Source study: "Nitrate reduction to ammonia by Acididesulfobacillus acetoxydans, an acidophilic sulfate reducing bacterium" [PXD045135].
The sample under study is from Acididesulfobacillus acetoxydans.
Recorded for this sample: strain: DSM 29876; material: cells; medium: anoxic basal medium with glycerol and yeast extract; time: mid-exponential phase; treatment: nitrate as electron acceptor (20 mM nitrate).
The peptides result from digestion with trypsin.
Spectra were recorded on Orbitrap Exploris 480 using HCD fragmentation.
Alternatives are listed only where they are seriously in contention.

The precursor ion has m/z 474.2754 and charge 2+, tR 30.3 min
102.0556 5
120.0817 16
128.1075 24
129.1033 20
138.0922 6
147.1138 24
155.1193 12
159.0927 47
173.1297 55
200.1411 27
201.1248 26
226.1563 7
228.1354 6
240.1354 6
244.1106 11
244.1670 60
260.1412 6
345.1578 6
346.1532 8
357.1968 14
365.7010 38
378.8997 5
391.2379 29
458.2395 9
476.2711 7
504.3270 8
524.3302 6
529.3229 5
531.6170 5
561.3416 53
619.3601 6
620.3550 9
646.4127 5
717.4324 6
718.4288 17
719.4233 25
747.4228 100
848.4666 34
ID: VTWGIFPK
Confidence: secure, 99%
Other candidates: n/a
PTMs: none; Chemical formula: C48H70N10O10; Calculated monoisotopic mass: 946.5276 Da; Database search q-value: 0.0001; Protein match: PIN domain protein (DEACI_1044, A0A8S0WWM7); Taxon: Acididesulfobacillus acetoxydans; Neutral mass: 946.536 Da
Peaks accounted for: {"y1 +K": 147.1138, "y2 +P": 244.1670, "y3 +F": 391.2379, "y4 +I": 504.3270, "y5 +G": 561.3416, "y6 +W": 747.4228, "y7 +T": 848.4666, "b2 +VT": 201.1248, "y1-H2O": 129.1033, "y2-H2O": 226.1563, "y6-NH3^2": 365.7010, "a2": 173.1297, "int. WG": 244.1106, "int. TWG": 345.1578, "int. WGI": 357.1968, "int. TWGI": 458.2395, "imm(F)": 120.0817, "imm(W)": 159.0927}